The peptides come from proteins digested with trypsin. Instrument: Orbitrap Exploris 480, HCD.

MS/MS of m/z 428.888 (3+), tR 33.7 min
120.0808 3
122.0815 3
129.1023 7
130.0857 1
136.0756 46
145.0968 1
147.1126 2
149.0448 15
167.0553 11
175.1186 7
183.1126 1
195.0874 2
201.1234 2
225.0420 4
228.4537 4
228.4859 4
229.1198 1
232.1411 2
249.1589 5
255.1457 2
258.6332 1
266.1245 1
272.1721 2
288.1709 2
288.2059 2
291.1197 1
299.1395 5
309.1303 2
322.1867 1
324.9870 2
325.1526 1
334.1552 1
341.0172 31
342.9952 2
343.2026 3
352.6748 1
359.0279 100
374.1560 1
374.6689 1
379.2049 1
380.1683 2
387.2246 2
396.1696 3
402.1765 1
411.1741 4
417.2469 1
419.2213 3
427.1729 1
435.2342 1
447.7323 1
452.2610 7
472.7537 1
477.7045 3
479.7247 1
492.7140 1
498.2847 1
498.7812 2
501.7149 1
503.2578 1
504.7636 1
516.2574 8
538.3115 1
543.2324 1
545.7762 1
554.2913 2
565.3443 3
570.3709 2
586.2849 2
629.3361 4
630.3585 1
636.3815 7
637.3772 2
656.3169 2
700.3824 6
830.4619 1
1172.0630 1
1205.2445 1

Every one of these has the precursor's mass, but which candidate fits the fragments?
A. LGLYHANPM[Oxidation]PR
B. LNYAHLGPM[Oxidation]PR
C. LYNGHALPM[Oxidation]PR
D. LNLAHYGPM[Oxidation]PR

Answer: C (LYNGHALPM[Oxidation]PR).

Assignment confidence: high, 99%
Peak annotations: 136.0756 [immonium Y] | 175.1186 [y1] | 249.1589 [a2] | 255.1457 [y2-NH3] | 258.6332 [y4 2+] | 266.1245 [internal GHA] | 272.1721 [y2] | 309.1303 [internal NGH] | 322.1867 [internal HAL] | 379.2049 [internal GHAL] | 380.1683 [internal NGHA] | 387.2246 [y7-CH4SO 2+] | 402.1765 [y3-NH3] | 419.2213 [y7 2+] | 447.7323 [y8 2+] | 452.2610 [y4-CH4SO] | 472.7537 [y9-CH4SO 2+] | 504.7636 [y9 2+] | 516.2574 [y4] | 554.2913 [y10-CH4SO 2+] | 565.3443 [y5-CH4SO] | 586.2849 [y10 2+] | 629.3361 [y5] | 636.3815 [y6-CH4SO] | 656.3169 [b6] | 700.3824 [y6] | 830.4619 [y8-CH4SO]